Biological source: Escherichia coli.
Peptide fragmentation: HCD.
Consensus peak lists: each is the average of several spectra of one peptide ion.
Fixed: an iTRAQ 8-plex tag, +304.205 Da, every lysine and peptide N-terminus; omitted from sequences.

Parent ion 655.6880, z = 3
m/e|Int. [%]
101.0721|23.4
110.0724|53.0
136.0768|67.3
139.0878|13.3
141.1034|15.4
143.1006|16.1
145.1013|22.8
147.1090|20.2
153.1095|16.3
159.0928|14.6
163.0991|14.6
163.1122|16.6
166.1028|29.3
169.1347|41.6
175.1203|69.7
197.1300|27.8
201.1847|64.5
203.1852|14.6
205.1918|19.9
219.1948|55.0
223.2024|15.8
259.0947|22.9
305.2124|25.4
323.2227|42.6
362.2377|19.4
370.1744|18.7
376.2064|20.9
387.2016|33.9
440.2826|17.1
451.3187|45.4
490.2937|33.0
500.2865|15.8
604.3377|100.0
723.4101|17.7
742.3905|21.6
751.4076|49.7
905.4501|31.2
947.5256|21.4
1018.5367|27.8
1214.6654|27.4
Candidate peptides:
- GQNFPVLYNQLPDR - 99%
Matched peaks:
604.3377,b3
175.1203,y1
136.0768,imm(Y)
751.4076,b4
169.1347,int(PV-28)
387.2016,y3
490.2937,b2
905.4501,y7
197.1300,int(PV)
1018.5367,y8
1214.6654,y10
305.2124,intact tag
101.0721,imm(Q)
742.3905,y6
947.5256,b6
362.2377,b1
370.1744,y3-17
723.4101,a4
500.2865,y4